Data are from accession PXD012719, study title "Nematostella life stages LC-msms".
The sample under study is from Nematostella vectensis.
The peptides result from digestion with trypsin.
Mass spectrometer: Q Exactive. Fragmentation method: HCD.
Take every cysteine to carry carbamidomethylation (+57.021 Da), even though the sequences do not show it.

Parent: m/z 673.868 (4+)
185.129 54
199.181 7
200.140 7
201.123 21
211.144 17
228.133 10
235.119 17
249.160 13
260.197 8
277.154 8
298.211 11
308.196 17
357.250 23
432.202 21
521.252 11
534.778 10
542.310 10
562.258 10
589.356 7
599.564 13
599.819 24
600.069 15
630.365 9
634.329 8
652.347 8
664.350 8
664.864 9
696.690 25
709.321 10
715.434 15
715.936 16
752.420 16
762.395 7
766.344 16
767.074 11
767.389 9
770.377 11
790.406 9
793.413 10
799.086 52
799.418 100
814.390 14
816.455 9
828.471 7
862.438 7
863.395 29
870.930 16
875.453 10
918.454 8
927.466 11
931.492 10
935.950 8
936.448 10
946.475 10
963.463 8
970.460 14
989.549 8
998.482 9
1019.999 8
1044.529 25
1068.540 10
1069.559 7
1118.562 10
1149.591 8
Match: AILPPIPHIITSNQEHDSVCLPLK
Chance of being right: 99%
Calculated mass: 2691.4418 Da; Share of listed intensity explained: 51%; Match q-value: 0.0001; Organism: Nematostella vectensis; Order not shown by the fragments: A1-I2, P5-I6, P7-H8, T11-E15, S18-V19, C20-L21, L23-K24
Annotation:
ion	m/z
b(2)	185.13
y(2)	260.20
b(3)	298.21
int(LPP)	308.20
y(3)	357.25
y(9)^2	534.78
int(PPIPH)	542.31
y(21)^4	599.56
y(21)^4 isotope	599.82
y(21)^4 2nd isotope	600.07
y(5)	630.37
y(18)^3	696.69
y(21)^3	799.09
y(21)^3 isotope	799.42
y(14)^2	814.39
y(7)	816.46
y(15)^2	870.93
y(16)^2	927.47
y(8)	931.49
y(18)^2	1044.53
y(9)	1068.54
y(20)^2	1149.59